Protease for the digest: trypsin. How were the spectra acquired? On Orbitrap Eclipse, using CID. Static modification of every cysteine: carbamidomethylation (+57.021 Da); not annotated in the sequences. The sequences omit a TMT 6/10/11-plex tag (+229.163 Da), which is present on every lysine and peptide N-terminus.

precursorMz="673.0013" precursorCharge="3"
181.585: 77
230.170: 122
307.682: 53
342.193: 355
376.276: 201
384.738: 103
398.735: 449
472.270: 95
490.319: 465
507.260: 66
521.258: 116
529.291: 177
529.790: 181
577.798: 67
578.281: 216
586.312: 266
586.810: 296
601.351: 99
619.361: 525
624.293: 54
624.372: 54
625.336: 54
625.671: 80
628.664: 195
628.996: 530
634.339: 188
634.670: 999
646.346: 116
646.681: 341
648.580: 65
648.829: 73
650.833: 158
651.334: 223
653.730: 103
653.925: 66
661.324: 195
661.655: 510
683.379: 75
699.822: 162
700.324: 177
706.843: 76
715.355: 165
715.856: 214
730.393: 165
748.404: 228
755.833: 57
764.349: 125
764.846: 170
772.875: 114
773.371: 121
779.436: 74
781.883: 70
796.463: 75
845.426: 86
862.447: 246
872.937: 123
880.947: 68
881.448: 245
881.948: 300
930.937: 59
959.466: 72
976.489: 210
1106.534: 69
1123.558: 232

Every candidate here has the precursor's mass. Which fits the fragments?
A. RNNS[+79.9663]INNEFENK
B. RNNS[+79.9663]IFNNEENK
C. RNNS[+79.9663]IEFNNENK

B.

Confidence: 99%
Interpreted peaks: whole tag (230.170), b3++ (307.682), b4-H3PO4++ (342.193), y1+ (376.276), b5-H3PO4++ (398.735), b6-H3PO4++ (472.270), y2+ (490.319), b6++ (521.258), b7-H3PO4++ (529.291), b7-H3PO4++ M+1 (529.790), b7++ (578.281), b8-H3PO4++ (586.312), b8-H3PO4++ M+1 (586.810), y3-H2O+ (601.351), y3+ (619.361), b9-H3PO4++ (650.833), b9-H3PO4++ M+1 (651.334), b4-H3PO4+ (683.379), b9++ (699.822), b9++ M+1 (700.324), b10-H3PO4++ (715.355), b10-H3PO4++ M+1 (715.856), y4-H2O+ (730.393), y4+ (748.404), b10-NH3++ (755.833), b10++ (764.349), b10++ M+1 (764.846), b5-H3PO4+ (796.463), y5-NH3+ (845.426), y5+ (862.447), y6-NH3+ (959.466), y6+ (976.489), y7-NH3+ (1106.534), y7+ (1123.558)